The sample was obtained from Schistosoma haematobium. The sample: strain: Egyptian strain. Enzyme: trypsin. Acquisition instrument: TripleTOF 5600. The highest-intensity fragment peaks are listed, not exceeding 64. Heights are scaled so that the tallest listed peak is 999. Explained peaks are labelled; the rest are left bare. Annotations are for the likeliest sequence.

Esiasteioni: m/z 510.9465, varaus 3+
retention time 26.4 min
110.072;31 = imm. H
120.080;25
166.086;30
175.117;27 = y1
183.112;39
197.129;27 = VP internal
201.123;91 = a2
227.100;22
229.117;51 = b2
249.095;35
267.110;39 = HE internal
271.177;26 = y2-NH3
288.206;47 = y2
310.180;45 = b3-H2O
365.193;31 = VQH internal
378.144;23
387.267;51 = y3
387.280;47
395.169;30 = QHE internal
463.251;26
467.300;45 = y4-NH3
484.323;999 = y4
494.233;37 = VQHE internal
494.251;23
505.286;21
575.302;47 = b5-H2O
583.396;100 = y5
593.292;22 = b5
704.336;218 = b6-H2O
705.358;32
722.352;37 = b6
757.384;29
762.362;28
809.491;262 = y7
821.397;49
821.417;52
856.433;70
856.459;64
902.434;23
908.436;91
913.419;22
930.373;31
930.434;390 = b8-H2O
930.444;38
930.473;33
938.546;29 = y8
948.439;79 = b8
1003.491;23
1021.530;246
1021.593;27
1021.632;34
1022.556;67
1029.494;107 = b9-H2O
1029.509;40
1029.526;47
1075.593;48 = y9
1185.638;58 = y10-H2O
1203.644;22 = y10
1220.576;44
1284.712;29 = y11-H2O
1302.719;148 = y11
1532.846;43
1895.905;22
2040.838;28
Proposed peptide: EVVQHEPEVPVIR
Assignment confidence: 99%
Theoretical neutral mass: 1529.8202 Da
Mass error: -1.6 ppm
Bond coverage: 10 of 12